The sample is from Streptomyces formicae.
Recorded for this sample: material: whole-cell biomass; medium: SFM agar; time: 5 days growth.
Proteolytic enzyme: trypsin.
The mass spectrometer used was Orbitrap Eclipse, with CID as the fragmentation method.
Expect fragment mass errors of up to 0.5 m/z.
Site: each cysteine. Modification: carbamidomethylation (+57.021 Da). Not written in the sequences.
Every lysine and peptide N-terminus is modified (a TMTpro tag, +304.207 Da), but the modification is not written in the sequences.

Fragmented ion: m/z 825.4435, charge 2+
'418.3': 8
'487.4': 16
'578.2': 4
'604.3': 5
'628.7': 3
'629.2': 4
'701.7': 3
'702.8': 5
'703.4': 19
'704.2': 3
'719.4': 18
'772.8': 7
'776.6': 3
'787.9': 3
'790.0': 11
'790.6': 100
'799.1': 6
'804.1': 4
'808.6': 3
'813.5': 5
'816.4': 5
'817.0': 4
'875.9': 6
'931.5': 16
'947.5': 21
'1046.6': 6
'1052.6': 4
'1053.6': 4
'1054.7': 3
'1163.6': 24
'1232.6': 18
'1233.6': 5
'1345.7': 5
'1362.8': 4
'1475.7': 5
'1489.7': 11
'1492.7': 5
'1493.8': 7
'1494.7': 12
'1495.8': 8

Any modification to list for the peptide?
No modification to report.

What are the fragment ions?
487.4 (y(4)); 703.4 (y(6)); 931.5 (y(8)); 1046.6 (y(9)); 1232.6 (y(10)); 418.3 (b(1)); 604.3 (b(2)); 719.4 (b(3)); 947.5 (b(5)); 1163.6 (b(7)); 1362.8 (b(9)); 1475.7 (b(10)); 1345.7 (b(9)-NH3); 816.4 (precursor-H2O^2); 704.2 (y(6) M+1); 1233.6 (y(10) M+1)

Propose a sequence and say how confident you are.
LWDLDTDQAIR (prob. 99%)

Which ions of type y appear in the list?
y4, y6, y8, y9 and y10.

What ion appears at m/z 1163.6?
m/z 1163.6 is labelled b(7), which refers to the first 7 residues (LWDLDTD), charge 1+.

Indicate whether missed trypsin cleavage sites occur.
Zero.